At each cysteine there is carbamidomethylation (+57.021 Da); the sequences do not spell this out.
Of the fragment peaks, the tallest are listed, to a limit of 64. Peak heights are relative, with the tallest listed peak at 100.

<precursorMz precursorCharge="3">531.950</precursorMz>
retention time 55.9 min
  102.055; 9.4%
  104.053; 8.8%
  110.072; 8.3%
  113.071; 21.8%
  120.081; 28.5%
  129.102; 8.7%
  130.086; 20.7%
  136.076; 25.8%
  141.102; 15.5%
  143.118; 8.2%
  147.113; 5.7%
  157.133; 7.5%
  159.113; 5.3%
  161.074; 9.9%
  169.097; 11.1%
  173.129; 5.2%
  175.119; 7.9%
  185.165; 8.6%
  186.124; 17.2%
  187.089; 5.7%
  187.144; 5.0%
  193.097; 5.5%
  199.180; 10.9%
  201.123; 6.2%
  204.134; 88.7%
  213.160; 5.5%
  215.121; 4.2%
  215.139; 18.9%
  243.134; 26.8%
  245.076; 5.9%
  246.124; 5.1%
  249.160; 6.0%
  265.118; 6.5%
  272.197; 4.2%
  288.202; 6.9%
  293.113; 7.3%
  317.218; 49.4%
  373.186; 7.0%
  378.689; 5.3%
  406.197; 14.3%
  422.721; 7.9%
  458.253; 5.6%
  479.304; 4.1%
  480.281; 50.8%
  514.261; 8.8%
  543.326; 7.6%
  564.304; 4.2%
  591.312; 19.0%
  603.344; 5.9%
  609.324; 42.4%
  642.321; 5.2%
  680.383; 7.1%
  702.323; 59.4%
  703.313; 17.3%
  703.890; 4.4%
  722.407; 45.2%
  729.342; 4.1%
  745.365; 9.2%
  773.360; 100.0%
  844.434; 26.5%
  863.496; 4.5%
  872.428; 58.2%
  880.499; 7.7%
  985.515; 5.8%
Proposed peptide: no confident match

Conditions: The study covers Homo sapiens and Mus musculus. Conditions of this sample: strain: 4T1 (breast cancer cell line); material: exosomes from cell culture supernatant; extract: sequential ultracentrifugation, tryptic digest. Protease: trypsin. Fragmentation type: HCD.